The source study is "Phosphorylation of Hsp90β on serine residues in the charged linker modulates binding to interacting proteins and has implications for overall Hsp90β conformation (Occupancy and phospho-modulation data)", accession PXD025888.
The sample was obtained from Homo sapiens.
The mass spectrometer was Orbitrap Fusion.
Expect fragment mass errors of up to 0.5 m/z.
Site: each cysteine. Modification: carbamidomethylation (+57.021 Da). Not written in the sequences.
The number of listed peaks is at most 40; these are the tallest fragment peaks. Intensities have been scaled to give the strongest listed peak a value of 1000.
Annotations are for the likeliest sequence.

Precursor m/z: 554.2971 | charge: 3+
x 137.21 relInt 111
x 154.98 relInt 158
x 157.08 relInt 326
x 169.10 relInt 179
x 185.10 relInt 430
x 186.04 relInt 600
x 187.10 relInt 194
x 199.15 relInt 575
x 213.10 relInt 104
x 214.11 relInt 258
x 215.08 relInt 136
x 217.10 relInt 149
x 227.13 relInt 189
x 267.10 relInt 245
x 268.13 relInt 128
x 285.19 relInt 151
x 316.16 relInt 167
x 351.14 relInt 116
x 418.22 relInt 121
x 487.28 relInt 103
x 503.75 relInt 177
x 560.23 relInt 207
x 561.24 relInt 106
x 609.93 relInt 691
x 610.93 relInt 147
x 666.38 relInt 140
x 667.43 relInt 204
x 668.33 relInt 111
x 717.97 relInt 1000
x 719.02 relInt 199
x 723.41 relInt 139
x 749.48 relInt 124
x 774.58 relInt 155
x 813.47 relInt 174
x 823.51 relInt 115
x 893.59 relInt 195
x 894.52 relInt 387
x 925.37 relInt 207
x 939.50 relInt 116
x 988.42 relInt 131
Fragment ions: y(1) 185.10, y(2) 351.14, y(6)++ 418.22, y(8)++ 503.75, y(9)++ 560.23, y(10)++ 609.93, y(11)++ 667.43, y(12)++ 717.97, y(13)++ 774.58, b(2) 227.13, a(2) 199.15
Best candidate: IITDVIGNPEEER(+10)R(+10)
How sure: 0.99
Lower-ranked matches: nothing close
Elemental formula: C57[13C]12H117N13[15N]8O25
Calculated mass: 1659.8695 Da
Precursor mass error: -0.0 ppm
Explained intensity: 42%
Protein: SWI/SNF-related matrix-associated actin-dependent regulator of chromatin subfamily D member 2 (SMARCD2, Q92925)
Position in protein: 481-494
Observed mass: 1659.869 Da